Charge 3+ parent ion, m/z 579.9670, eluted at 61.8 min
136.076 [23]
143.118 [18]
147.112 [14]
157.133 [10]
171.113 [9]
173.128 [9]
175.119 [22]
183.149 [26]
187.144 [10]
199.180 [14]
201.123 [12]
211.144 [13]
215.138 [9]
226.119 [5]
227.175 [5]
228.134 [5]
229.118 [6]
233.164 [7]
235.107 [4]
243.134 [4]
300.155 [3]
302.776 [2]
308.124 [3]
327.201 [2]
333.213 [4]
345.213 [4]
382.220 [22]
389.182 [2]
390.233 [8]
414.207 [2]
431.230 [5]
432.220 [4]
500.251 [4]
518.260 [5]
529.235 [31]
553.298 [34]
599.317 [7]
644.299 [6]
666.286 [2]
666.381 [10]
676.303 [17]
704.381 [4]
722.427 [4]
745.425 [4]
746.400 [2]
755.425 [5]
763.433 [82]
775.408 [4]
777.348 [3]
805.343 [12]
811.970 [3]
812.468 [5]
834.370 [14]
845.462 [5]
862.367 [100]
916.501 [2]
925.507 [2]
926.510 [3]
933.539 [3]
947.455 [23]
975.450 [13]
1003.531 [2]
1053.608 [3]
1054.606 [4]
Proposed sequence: RAGEDFEGIPIYGSVK, probability 99%
PTMs: none
Monoisotopic mass: 1736.8733 Da
Share of listed intensity explained: 71%
Stretches of unproven order: R1-E4, S14-V15
Ion assignments: 147.112 -> y1; 333.213 -> y3; 390.233 -> y4; 553.298 -> y5; 666.381 -> y6; 763.433 -> y7; 382.220 -> y7++; 933.539 -> y9; 414.207 -> b4; 529.235 -> b5; 676.303 -> b6; 805.343 -> b7; 862.367 -> b8; 975.450 -> b9; 745.425 -> y7-H2O; 746.400 -> y7-NH3; 777.348 -> a7; 834.370 -> a8; 947.455 -> a9; 143.118 -> internal GI-CO; 171.113 -> internal GI; 183.149 -> internal IP-CO; 211.144 -> internal IP; 300.155 -> internal EGI; 308.124 -> internal YGS; 431.230 -> internal PIYG; 518.260 -> internal PIYGS; 136.076 -> imm(Y)

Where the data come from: Proteolysis was carried out with trypsin. Instrument for these spectra: Q Exactive.